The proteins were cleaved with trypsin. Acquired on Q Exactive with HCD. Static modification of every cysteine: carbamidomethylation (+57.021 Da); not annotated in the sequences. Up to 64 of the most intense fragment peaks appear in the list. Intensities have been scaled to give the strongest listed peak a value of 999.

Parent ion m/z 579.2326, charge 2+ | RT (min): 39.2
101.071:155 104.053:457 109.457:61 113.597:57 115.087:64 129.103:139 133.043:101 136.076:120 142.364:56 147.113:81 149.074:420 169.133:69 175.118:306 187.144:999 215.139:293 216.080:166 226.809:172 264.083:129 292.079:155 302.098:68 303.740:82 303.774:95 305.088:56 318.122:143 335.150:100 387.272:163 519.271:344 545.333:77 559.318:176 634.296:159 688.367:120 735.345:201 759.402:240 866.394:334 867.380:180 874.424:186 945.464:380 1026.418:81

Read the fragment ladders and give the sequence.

At charge 2+, a precursor m/z of 579.2326 gives a neutral mass of 1156.451 Da.

y ladder, read from the C-terminal end, beginning with water plus a proton (19.018):
y1 175.118: +156.100 = R
y2 335.150: +160.032 = C(+57.02)
y4 519.271: +184.121 = a gap that fits A + L/I (order open)
y5 634.296: +115.025 = D
y6 735.345: +101.049 = T
y7 866.394: +131.049 = M
y8 1026.418: +160.024 = C(+57.02)
What is left from the last y ion to MH+: 131.04 = M

The steps fix MCMTD<gap 184.121>CR, where a mass stands for residues that they leave open.

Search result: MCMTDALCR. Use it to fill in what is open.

184.121 Da is AL, whose residues add up to 184.121.
Whole peptide: calculated 1156.450 Da, measured 1156.451.

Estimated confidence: high, 99%
Explained peaks: immonium M = 104.053, immonium C(cam) = 133.043, y1+ = 175.118, a2+ = 264.083, b2+ = 292.079, y2-NH3+ = 318.122, y2+ = 335.150, y4+ = 519.271, y5+ = 634.296, y6+ = 735.345, y7+ = 866.394, y8+ = 1026.418